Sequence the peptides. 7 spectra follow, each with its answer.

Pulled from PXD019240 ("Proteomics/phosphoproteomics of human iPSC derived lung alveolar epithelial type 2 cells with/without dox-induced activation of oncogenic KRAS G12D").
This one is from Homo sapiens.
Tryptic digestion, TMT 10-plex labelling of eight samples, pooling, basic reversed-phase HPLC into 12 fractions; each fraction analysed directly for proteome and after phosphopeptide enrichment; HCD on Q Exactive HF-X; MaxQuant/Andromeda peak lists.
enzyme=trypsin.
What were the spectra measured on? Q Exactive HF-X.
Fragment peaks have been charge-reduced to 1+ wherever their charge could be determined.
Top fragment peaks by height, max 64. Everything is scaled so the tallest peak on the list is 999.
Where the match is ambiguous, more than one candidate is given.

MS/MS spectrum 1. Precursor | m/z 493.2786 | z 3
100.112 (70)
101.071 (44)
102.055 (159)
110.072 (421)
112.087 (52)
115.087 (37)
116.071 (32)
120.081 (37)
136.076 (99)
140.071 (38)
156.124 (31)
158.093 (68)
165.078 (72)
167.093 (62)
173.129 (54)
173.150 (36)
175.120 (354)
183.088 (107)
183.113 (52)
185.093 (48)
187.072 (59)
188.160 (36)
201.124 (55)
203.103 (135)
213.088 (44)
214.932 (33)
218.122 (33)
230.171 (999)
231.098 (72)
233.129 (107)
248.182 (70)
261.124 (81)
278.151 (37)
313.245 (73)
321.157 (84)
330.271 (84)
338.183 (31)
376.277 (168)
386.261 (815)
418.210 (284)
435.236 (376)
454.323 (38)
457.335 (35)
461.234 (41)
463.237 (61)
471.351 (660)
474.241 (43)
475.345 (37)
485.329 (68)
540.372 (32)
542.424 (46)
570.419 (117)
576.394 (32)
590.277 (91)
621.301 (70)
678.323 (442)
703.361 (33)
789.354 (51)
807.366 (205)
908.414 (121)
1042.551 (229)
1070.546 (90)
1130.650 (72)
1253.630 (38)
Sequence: LK(tmt)VTEGGEPYR
Confidence: 0.99
Molecular formula: C63[13C]4H109N16[15N]O20
Calculated monoisotopic mass: 1476.8139 Da
Protein: Neutral alpha-glucosidase AB (GANAB, Q14697)
Position in protein: 268-278
Protein's organism: Homo sapiens
Fragment matches: 102.055 [imm E], 112.087 [imm R-NH3], 136.076 [imm Y], 158.093 [y1-NH3], 175.120 [y1], 218.122 [y3²⁺], 230.171 [cleaved tag], 321.157 [y2-NH3], 338.183 [y2], 418.210 [y3-NH3], 435.236 [y3], 454.323 [b2-NH3], 471.351 [b2], 542.424 [a3], 570.419 [b3], 621.301 [y5], 678.323 [y6], 789.354 [y7-H2O], 807.366 [y7], 908.414 [y8]

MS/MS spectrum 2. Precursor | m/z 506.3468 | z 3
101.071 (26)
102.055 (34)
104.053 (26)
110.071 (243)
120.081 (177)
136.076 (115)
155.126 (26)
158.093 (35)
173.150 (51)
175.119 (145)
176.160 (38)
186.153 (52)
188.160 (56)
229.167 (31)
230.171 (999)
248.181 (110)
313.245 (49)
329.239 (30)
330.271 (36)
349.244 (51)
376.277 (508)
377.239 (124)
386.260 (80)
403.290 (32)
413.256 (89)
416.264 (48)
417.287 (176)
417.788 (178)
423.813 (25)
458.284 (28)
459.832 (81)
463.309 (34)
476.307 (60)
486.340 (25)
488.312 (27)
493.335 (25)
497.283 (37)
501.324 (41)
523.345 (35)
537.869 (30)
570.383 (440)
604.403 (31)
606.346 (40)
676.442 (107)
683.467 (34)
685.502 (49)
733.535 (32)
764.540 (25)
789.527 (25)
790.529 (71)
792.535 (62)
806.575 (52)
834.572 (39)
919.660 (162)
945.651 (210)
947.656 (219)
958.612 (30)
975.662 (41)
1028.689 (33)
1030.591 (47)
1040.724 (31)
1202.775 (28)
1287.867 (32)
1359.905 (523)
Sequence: (tmt)-FVK(tmt)IPPK(tmt) via the M+1 peak
Confidence: 0.95
Molecular formula: C66[13C]12H129N12[15N]3O14
Calculated monoisotopic mass: 1515.0157 Da
Protein: Peptidyl-prolyl cis-trans isomerase FKBP9 (FKBP9, O95302)
Position in protein: 108-114
Protein's organism: Homo sapiens
Fragment matches: 120.081 [imm F], 230.171 [cleaved tag], 349.244 [a1], 376.277 [y1], 377.239 [b1], 417.287 [b3²⁺], 417.788 [b3²⁺ isotope], 476.307 [b2], 570.383 [y3], 683.467 [y4], 1040.724 [y5]

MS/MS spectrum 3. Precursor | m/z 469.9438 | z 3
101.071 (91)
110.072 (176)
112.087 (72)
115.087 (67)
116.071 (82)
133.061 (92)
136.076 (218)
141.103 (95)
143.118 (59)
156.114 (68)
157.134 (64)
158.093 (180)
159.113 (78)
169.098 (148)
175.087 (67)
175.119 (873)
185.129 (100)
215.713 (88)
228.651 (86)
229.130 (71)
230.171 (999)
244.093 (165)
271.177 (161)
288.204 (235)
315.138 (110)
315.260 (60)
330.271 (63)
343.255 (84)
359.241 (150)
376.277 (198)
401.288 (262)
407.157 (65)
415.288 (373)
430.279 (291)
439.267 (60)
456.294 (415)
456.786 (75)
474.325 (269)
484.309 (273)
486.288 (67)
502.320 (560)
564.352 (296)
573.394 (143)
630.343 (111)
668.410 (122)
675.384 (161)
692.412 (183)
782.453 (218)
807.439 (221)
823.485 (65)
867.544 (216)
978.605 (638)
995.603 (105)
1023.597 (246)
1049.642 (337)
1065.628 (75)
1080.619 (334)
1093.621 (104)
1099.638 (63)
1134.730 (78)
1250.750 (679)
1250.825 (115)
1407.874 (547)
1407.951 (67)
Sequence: K(tmt)GSVDQYLLR
Confidence: 0.99
Molecular formula: C60[13C]4H107N16[15N]O18
Calculated monoisotopic mass: 1406.8085 Da
Protein: E3 ubiquitin-protein ligase RNF169 (RNF169, Q8NCN4)
Position in protein: 691-700
Protein's organism: Homo sapiens
Fragment matches: 101.071 [imm Q], 112.087 [imm R-NH3], 136.076 [imm Y], 158.093 [y1-NH3], 175.119 [y1], 230.171 [cleaved tag], 271.177 [y2-NH3], 288.204 [y2], 330.271 [a1], 401.288 [y3], 407.157 [int(DQY)], 415.288 [b2], 474.325 [a3], 484.309 [b3-H2O], 502.320 [b3], 564.352 [y4], 675.384 [y5-NH3], 692.412 [y5], 807.439 [y6]

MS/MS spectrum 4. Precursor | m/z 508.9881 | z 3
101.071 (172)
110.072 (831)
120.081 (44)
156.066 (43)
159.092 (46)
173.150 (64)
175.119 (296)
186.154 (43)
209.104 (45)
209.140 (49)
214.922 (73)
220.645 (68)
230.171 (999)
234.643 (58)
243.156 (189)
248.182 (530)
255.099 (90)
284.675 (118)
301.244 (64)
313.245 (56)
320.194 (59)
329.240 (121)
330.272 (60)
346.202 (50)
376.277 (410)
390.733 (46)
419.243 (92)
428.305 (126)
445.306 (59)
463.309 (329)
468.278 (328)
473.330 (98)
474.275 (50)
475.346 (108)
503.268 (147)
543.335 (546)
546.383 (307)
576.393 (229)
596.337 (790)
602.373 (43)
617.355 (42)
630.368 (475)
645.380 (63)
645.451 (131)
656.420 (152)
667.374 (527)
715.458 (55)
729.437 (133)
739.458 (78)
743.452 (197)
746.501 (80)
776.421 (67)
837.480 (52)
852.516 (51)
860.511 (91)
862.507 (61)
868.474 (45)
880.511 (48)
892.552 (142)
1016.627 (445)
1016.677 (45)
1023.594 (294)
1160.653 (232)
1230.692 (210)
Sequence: (tmt)-TAK(succ)LHVAVK(tmt)
Confidence: 0.90
Molecular formula: C64[13C]8H123N15[15N]2O18
Calculated monoisotopic mass: 1523.9441 Da
Fragment matches: 110.072 [imm H], 230.171 [cleaved tag], 376.277 [y1], 475.346 [y2], 546.383 [y3], 602.373 [a3], 630.368 [b3], 645.451 [y4], 715.458 [a4], 743.452 [b4], 852.516 [a5], 862.507 [b5-H2O], 880.511 [b5]

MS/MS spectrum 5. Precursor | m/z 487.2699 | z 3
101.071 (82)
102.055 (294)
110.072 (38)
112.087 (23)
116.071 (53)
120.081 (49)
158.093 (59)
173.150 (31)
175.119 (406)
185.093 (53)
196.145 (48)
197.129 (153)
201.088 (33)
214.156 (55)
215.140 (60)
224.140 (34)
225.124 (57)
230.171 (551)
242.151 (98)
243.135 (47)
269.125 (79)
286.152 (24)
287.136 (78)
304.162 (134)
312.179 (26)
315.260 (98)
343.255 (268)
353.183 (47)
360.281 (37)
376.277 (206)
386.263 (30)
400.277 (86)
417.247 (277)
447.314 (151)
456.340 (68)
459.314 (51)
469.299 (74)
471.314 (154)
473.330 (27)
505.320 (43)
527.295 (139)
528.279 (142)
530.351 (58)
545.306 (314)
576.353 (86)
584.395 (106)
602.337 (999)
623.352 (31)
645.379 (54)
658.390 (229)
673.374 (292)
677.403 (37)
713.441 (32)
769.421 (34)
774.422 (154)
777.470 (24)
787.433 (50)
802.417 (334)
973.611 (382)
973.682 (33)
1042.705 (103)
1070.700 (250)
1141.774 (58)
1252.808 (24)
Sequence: (tmt)-LGSDAELQIER
Confidence: 0.99
Molecular formula: C59[13C]4H107N16[15N]O22
Calculated monoisotopic mass: 1458.7881 Da
Protein: Peptidyl-prolyl cis-trans isomerase FKBP9 (FKBP9, O95302)
Position in protein: 30-40
Protein's organism: Homo sapiens
Fragment matches: 101.071 [imm Q], 102.055 [imm E], 112.087 [imm R-NH3], 158.093 [y1-NH3], 175.119 [y1], 201.088 [int(AE)], 214.156 [int(LQ-CO)], 215.140 [int(EL-CO)], 225.124 [int(EL-H2O)], 230.171 [cleaved tag], 242.151 [int(LQ)], 243.135 [int(EL)], 286.152 [y2-H2O], 287.136 [y2-NH3], 304.162 [y2], 315.260 [a1], 343.255 [b1], 400.277 [b2], 417.247 [y3], 459.314 [a3], 469.299 [b3-H2O], 527.295 [y4-H2O], 528.279 [y4-NH3], 545.306 [y4], 602.337 [b4], 645.379 [a5], 658.390 [y5], 673.374 [b5], 769.421 [y6-H2O], 774.422 [a6], 787.433 [y6], 802.417 [b6]

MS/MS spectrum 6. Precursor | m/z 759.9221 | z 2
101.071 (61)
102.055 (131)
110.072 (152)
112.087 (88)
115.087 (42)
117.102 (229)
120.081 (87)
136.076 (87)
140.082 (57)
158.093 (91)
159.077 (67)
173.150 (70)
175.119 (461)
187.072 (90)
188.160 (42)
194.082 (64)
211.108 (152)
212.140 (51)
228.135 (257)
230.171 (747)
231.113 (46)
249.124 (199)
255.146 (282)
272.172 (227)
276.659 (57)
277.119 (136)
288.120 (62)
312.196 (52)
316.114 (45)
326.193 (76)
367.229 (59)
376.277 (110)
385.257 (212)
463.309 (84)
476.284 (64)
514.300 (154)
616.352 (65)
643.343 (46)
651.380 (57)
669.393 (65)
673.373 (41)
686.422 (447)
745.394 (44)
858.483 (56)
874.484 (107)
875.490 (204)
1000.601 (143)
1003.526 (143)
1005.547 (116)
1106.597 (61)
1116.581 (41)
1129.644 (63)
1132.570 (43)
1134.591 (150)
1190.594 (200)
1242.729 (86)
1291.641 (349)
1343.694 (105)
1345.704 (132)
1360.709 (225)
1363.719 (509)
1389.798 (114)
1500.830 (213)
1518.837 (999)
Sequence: EFLEK(tmt)EELPR
Confidence: 0.99
Molecular formula: C66[13C]4H112N15[15N]O21
Calculated monoisotopic mass: 1517.8292 Da
Protein: Sorting nexin-1 (SNX1, Q13596)
Position in protein: 263-272
Protein's organism: Homo sapiens
Fragment matches: 102.055 [a1], 112.087 [imm R-NH3], 120.081 [imm F], 158.093 [y1-NH3], 175.119 [y1], 230.171 [cleaved tag], 249.124 [a2], 255.146 [y2-NH3], 272.172 [y2], 277.119 [b2], 385.257 [y3], 514.300 [y4], 616.352 [int(EK(tmt)E)], 643.343 [y5], 745.394 [int(EK(tmt)EE)], 1000.601 [y6], 1005.547 [b6], 1106.597 [a7], 1116.581 [b7-H2O], 1129.644 [y7], 1134.591 [b7], 1242.729 [y8], 1389.798 [y9], 1518.837 [p]

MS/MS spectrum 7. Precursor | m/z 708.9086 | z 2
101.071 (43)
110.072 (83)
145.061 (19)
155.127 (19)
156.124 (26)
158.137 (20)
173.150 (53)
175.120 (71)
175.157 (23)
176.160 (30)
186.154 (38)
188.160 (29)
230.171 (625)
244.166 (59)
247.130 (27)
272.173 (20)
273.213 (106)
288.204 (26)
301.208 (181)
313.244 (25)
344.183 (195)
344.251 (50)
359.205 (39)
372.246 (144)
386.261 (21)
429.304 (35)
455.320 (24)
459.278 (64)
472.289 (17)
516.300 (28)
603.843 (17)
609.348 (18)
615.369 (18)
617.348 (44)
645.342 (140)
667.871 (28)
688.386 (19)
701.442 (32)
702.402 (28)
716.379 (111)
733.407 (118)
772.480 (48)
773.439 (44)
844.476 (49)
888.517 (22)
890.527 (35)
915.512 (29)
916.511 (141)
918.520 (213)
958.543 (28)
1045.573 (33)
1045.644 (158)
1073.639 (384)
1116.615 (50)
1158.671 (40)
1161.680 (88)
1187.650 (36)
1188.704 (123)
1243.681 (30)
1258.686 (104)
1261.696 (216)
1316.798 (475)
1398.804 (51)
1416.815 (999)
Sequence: (tmt)-AASGEAK(succ)PK(tmt)
Confidence: 0.85
Also possible: another sequence or form (0.15)
Molecular formula: C56[13C]8H107N13[15N]2O20
Calculated monoisotopic mass: 1415.8026 Da
Fragment matches: 230.171 [cleaved tag], 273.213 [a1], 301.208 [b1], 344.251 [a2], 372.246 [b2], 455.320 [y2-H2O], 459.278 [b3], 516.300 [b4], 617.348 [a5], 645.342 [b5], 688.386 [a6], 701.442 [y3], 716.379 [b6], 772.480 [y4], 958.543 [y6], 1045.573 [y7], 1116.615 [y8], 1416.815 [p]